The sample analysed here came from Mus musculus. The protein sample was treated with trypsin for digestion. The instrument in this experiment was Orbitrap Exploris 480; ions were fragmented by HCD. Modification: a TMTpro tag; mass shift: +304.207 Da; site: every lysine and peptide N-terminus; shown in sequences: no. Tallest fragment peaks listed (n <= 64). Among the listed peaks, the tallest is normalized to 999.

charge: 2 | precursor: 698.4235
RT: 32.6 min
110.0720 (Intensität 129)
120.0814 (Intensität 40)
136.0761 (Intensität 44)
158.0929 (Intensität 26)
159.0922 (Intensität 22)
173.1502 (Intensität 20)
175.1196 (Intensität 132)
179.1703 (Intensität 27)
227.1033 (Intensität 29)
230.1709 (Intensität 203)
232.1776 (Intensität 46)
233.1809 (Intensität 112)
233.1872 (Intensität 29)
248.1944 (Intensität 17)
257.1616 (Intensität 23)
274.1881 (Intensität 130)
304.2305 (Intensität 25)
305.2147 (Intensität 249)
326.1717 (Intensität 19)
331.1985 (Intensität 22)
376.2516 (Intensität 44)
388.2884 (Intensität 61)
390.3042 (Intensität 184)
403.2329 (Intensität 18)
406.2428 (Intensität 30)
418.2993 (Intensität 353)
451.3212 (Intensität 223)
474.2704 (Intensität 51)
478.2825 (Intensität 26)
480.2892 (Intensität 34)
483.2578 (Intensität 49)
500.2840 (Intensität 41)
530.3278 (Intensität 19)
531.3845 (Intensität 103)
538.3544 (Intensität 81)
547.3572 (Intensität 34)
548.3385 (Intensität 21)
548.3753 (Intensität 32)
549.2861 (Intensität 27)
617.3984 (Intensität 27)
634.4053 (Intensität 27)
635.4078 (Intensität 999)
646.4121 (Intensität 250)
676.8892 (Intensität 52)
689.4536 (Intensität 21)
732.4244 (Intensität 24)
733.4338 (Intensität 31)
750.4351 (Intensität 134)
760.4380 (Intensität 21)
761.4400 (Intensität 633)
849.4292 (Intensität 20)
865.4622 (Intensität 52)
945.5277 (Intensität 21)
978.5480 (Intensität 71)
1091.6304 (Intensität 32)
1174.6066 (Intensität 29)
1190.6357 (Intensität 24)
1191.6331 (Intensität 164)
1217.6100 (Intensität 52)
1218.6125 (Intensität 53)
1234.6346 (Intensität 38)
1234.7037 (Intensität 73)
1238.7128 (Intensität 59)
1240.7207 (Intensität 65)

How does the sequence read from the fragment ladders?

For the precursor at m/z 698.4235 in charge state 2+, the neutral mass is 1394.832 Da.

Take water plus a proton (19.018) as the start and read the y series from the C-terminus:
y1 451.3212: +432.3034 = K(+304.21)
y2 538.3544: +87.0332 = S
y3 635.4078: +97.0534 = P
y4 750.4351: +115.0273 = D
y5 865.4622: +115.0271 = D
y6 978.5480: +113.0858 = L/I
Step from the final y ion to the whole peptide (MH+): 417.29 = L/I with the terminal +304.21

Starting from a proton (1.007), the b series reads from the N-terminus:
b1 418.2993: +417.2920 = L/I with the terminal +304.21
b2 531.3845: +113.0852 = L/I
b3 646.4121: +115.0276 = D
b4 761.4400: +115.0279 = D
b6 945.5277: +184.0877 = a gap consistent with P + S
The whole peptide (MH+ - H2O) lies 432.30 above the last b ion, matching K(+304.21)

The peptide assignment is LLDDPSK, for which the calculated mass is 1394.827 Da. Note that the steps do not separate L from I.

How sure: almost certain, 99%
Fragment assignments: tag ion (305.2147), a1 (390.3042), b1 (418.2993), y1 (451.3212), b2 (531.3845), y2 (538.3544), y3-H2O (617.3984), y3 (635.4078), b3 (646.4121), y4-H2O (732.4244), y4 (750.4351), b4 (761.4400), y5 (865.4622), b6 (945.5277), y6 (978.5480)